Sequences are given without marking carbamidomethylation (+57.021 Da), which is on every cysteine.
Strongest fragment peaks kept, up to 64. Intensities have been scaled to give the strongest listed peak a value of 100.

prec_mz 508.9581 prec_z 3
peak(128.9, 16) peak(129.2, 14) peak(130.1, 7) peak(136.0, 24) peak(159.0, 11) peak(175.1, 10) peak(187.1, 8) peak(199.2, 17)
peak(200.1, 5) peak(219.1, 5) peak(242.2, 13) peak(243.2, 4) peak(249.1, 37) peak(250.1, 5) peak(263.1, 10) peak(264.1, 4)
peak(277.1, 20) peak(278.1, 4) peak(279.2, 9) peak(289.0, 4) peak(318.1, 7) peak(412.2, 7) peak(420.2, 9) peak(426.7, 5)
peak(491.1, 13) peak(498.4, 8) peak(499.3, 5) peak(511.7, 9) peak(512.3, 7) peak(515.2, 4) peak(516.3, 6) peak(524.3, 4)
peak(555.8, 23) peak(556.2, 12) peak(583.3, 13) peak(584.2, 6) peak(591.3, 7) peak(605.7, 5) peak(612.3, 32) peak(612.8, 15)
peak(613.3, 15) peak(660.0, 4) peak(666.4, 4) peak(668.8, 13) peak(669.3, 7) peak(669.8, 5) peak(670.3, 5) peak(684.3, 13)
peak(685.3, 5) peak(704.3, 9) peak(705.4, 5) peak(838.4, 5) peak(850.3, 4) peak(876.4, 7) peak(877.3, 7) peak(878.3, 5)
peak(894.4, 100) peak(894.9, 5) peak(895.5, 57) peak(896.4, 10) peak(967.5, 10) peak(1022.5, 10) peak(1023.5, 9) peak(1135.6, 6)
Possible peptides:
1) IYLLKPLTYMNR (prob. 99%)
Calculated mass: 1523.8534 Da; Share of listed intensity explained: 38%; Bond coverage: 9 of 11; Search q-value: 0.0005; Protein: Peptidyl-tRNA hydrolase (pth, Q110N1); Taxon: Trichodesmium erythraeum; Residues whose order the peaks leave open: I1-Y2, P6-L7
Fragment annotation: 136.0: immonium Y, 175.1: y1, 249.1: a2, 277.1: b2, 289.0: y2, 412.2: b7-H2O++, 420.2: y3, 511.7: y8++, 583.3: y4, 584.2: y4 13C, 666.4: y5-H2O, 684.3: y5, 685.3: y5 13C, 876.4: y7-H2O, 894.4: y7, 1022.5: y8, 1135.6: y9

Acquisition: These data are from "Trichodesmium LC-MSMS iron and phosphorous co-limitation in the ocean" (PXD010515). organism=Trichodesmium erythraeum IMS101. For digestion, trypsin was used. Instrument = Orbitrap Fusion. Fragments were measured at unit resolution, so match them within 0.5 m/z.